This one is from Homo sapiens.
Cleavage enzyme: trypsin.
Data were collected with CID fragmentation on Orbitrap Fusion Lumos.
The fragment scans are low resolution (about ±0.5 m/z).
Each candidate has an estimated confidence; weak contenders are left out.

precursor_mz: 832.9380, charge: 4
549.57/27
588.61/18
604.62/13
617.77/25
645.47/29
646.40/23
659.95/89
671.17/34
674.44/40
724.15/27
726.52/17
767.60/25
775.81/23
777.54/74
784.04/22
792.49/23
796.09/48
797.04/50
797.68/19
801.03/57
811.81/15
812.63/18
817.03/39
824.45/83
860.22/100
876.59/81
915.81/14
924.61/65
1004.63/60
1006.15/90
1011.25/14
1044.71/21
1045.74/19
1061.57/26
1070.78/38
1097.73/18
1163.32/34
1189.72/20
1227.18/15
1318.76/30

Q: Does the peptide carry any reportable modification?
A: Yes, specifically a TMT 6/10/11-plex tag on the N-terminus, oxidation on M25 and a TMT 6/10/11-plex tag on K26.

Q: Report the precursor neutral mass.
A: 3327.723 Da; that is (m/z − 1.00728) times 4.

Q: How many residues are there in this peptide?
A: Residue count: 26.

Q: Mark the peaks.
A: 1097.73 [y(7)], 549.57 [y(7)++], 674.44 [y(9)++], 724.15 [y(10)++], 767.60 [y(11)++], 796.09 [y(12)++], 824.45 [y(13)++], 860.22 [y(14)++], 924.61 [y(15)++], 1006.15 [y(16)++], 671.17 [y(16)+++], 1070.78 [y(17)++], 1163.32 [y(19)++], 775.81 [y(19)+++], 1227.18 [y(20)++], 777.54 [b(5)], 876.59 [b(6)], 1004.63 [b(7)], 1061.57 [b(8)], 1189.72 [b(9)], 1318.76 [b(10)], 915.81 [y(15)-H2O++], 1044.71 [b(8)-NH3]

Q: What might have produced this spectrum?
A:
- [TMT6plex]-LATMMVQGQEYEAGGSVIHPLNLHM[Oxidation]K[TMT6plex] [0.99]

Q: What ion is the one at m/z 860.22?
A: m/z 860.22 is identified as y(14)++, representing the last 14 residues (AGGSVIHPLNLHMK), charge 2+.

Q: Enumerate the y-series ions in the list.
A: y7, y9, y10, y11, y12, y13, y14, y15, y16, y17, y19 and y20.